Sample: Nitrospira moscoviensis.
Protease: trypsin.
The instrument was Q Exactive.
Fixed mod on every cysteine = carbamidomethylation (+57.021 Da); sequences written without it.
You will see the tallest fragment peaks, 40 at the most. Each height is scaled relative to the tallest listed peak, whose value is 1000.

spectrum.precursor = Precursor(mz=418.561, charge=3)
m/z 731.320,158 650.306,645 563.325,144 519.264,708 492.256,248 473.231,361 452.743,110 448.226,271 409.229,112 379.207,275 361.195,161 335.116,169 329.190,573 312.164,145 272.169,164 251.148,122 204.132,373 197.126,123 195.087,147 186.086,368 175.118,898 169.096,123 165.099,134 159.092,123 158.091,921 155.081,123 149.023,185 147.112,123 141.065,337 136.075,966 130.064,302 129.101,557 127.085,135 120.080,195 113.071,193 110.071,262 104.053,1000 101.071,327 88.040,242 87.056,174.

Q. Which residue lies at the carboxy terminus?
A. R, that is, arginine.

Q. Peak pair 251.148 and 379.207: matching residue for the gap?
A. Subtraction gives 128.059, which matches the residue mass of glutamine (Q) (128.059).

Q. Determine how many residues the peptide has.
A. 11 residues in total.

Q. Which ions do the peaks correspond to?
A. y1 +R (175.118); y3 +PG (329.190); y3 2+ (165.099); y4 +Y (492.256); b2 +IH (251.148); b3 +Q (379.207); b5 +LA (563.325); y1-NH3 (158.091); y3-NH3 (312.164); b3-H2O (361.195); imm(Q) (101.071); imm(H) (110.071); imm(Y) (136.075)

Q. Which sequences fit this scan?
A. IHQLAAQYPGR 99%

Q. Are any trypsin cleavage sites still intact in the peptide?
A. Missed cleavages: none.

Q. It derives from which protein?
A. Uncharacterized protein (NITMOv2_1731, A0A0K2GB05), residues 133 to 143.

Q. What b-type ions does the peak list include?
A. b2, b3 and b5.